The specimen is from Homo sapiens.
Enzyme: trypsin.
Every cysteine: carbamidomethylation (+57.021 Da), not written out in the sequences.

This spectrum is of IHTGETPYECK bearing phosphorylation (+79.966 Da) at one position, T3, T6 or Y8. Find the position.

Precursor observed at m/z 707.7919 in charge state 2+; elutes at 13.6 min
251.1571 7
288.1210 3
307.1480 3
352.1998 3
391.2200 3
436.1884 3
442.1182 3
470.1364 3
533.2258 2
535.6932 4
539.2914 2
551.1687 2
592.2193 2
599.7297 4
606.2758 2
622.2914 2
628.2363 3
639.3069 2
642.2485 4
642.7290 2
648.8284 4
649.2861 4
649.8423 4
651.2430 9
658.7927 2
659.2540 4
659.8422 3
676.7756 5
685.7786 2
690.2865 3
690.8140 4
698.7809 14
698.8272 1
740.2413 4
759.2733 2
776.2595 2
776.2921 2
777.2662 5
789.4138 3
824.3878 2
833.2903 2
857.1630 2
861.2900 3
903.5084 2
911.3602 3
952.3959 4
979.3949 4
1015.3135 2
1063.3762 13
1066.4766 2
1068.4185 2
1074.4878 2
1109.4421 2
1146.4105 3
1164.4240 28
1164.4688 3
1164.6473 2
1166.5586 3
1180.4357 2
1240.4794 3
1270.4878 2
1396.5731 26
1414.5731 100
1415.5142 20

Answer: Y8 (IHTGETPY[+79.9663]ECK). The observation of b6 at 639.3069 and y5 at 776.2595 is consistent with Y8 and inconsistent with T6. Putting the modification on Y8 matches b3 at 352.1998, y5 at 776.2595 and y8 at 1063.3762; putting it on T3 does not.

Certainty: 0.99
Ions assigned:
307.15 y2
436.19 y3
776.26 y5
1063.38 y8
1164.42 y9
651.24 y10++
352.20 b3
639.31 b6
979.39 b8
1146.41 y9-H2O
642.25 y10-H2O++
642.73 y10-NH3++
658.79 precursor-H3PO4++
698.78 precursor-H2O++
1414.57 precursor